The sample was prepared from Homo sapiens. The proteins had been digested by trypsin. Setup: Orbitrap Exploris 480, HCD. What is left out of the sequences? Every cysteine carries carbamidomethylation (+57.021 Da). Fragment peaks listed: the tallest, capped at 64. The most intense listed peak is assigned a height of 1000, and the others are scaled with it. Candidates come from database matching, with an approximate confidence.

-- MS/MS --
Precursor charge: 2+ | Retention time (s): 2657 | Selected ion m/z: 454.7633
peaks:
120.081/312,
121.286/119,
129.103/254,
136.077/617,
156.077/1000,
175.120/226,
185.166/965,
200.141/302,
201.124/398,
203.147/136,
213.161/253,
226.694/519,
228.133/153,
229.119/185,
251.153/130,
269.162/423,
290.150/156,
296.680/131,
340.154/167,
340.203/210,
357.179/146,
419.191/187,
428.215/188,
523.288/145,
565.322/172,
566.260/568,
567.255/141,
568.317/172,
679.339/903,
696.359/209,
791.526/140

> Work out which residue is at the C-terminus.
That is histidine (H).

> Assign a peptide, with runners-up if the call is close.
1. IVQDLALH (confidence 98%)

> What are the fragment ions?
y1 (156.077); a2 (185.166); int. DL-28 (201.124); b2 (213.161); int. DL (229.119); y2-18 (251.153); y2 (269.162); y3 (340.203); int. QDL (357.179); int. QDLA (428.215); y5 (568.317); y6-17 (679.339); y6 (696.359)

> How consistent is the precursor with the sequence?
Expected m/z 454.7636; deviation -0.7 ppm.

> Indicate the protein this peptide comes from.
Replication factor C subunit 1 (RFC1, P35251), residues 975 to 982.

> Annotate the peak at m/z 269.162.
m/z 269.162 is assigned as y2, that is, the last 2 residues (LH), charge 1+.

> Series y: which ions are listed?
y1, y2, y3, y5 and y6.